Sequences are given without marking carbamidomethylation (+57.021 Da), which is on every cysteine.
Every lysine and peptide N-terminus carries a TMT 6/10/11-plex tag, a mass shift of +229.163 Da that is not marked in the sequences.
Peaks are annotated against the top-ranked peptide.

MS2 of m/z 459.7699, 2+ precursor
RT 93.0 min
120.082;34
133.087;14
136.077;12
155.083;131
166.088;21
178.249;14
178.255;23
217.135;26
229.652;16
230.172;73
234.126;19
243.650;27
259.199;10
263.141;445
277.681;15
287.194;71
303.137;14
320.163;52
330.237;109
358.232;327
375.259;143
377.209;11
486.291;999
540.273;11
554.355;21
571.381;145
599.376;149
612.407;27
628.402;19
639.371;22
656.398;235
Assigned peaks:
166.088 y1
263.141 y2
320.163 y3
287.194 b1
358.232 b2
486.291 b3
599.376 b4
656.398 b5
639.371 b5-NH3
259.199 a1
330.237 a2
571.381 a4
628.402 a5
155.083 GP internal
120.082 imm. F
230.172 intact tag
Best match: GAQIGPF
Confidence: confident
PTMs: only the fixed ones
Formula: C40[13C]4H68N9[15N]O11
Theoretical neutral mass: 917.5174 Da
Precursor mass error: +8.6 ppm
Matched intensity: 88%
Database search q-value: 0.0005
Protein: Hydantoinase/oxoprolinase (Dhaf_2734, B8FWE8)
Neutral mass: 917.525 Da
Cleavage: one end was not made by the enzyme

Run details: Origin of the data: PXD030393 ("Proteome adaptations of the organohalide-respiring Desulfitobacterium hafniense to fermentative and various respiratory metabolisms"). The sample analysed here came from Desulfitobacterium hafniense DCB-2. The sample: strain: DCB-2; material: cells; extract: OFF-Gel peptide fraction; fraction: 04. The enzyme used for digestion was trypsin. The mass spectrometer used was Orbitrap Fusion Lumos, with HCD as the fragmentation method.